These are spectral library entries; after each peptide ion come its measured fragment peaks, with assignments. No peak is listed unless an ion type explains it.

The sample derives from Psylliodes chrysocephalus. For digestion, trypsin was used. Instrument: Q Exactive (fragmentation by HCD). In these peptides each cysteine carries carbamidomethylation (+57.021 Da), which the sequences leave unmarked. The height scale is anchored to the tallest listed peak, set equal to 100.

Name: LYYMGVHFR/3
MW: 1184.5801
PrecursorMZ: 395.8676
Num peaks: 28
86.0969 42 Imm-L/I
104.0531 4 Imm-M
110.0714 4 Imm-H
120.0810 8 Imm-F
136.0756 100 Imm-Y
175.1189 10 y1
230.1261 4 y3^2+
249.1595 27 a2
267.1160 21 internal YM-CO
277.1543 3 b2
279.6607 2 y4^2+
295.1134 3 internal YM
299.1387 25 internal YY-CO
308.1704 9 y5^2+
322.1866 7 y2
327.1344 6 internal YY
352.1313 4 internal YMG
373.6919 14 y6^2+
442.2194 2 y3-NH3
455.2236 8 y7^2+
459.2457 13 y3
536.7553 2 y8^2+
558.3160 3 y4
598.3065 2 y5-NH3
615.3357 41 y5
729.3500 2 y6-NH3
746.3760 31 y6
909.4373 5 y7
Chance of being right: 0.99

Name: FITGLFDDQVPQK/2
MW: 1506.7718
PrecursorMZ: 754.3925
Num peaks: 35
120.0810 49 Imm-F
129.1025 8 y1-H2O
130.0869 4 y1-NH3
143.1184 4 internal GL-CO
147.1129 9 y1
159.0768 4 internal TG
171.1130 4 internal GL
215.1388 5 internal IT
216.0971 5 internal DQ-CO
226.1187 17 internal PQ
228.1346 6 internal QV
233.1648 81 a2
244.0930 3 internal DQ
258.1448 4 y2-NH3
261.1595 33 b2
272.1604 15 internal ITG
275.1703 5 y2
354.2150 3 y3-H2O
362.2085 7 b3
372.2240 100 y3
391.2343 5 a4
401.2190 7 b4-H2O
419.2284 12 b4
471.2929 8 y4
504.3157 6 a5
506.1886 3 internal FDDQ
532.3107 4 b5
599.3525 5 y5
714.3806 7 y6
745.3848 4 precursor-H2O^2+
829.4044 18 y7
976.4741 34 y8
1089.5609 5 y9
1146.5791 14 y10
1247.6255 26 y11
Chance of being right: 0.99

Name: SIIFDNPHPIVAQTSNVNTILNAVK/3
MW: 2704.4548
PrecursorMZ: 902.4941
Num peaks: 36
201.1234 100 b2
202.0824 6 internal SN
233.1646 11 internal IF-CO
235.1181 8 internal PH
246.1808 8 y2
261.1592 7 internal IF
314.2073 42 b3
317.2191 11 y3
376.1845 8 internal IFD
431.2617 21 y4
544.3456 28 y5
657.4283 14 y6
758.4845 20 y7
855.4998 11 y8-NH3
872.5208 72 y8
917.4694 9 b17^2+
924.4475 8 b8
960.0301 8 y18^2+
971.5922 22 y9
1008.5565 13 y19^2+
1085.6292 25 y10
1114.5698 8 y21-NH3^2+
1123.1130 17 y21^2+
1134.5769 6 b10
1172.6647 27 y11
1188.1343 18 y22-NH3^2+
1196.6440 42 y22^2+
1233.6613 15 b11
1244.6698 14 y23-NH3^2+
1253.1838 36 y23^2+
1273.7170 22 y12
1304.6954 13 b12
1401.7521 7 y13
1432.7369 10 b13
1472.7830 10 y14
1782.0068 16 y17
Chance of being right: 0.99

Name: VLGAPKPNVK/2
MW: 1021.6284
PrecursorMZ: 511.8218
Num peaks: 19
72.0814 18 Imm-V
84.0813 64 Imm-K-NH3
86.0970 33 Imm-L/I
101.1076 8 Imm-K
129.1023 100 y1-H2O
130.0866 8 y1-NH3
147.1130 22 y1
185.1647 49 a2
213.1596 24 b2
270.1807 16 b3
313.2237 5 a4
341.2187 7 b4
341.7159 7 y6^2+
405.7445 11 y8^2+
457.2784 10 y4
462.2892 14 y9^2+
536.3212 3 internal PKPNV
682.4268 19 y6
810.4842 22 y8
Chance of being right: 0.98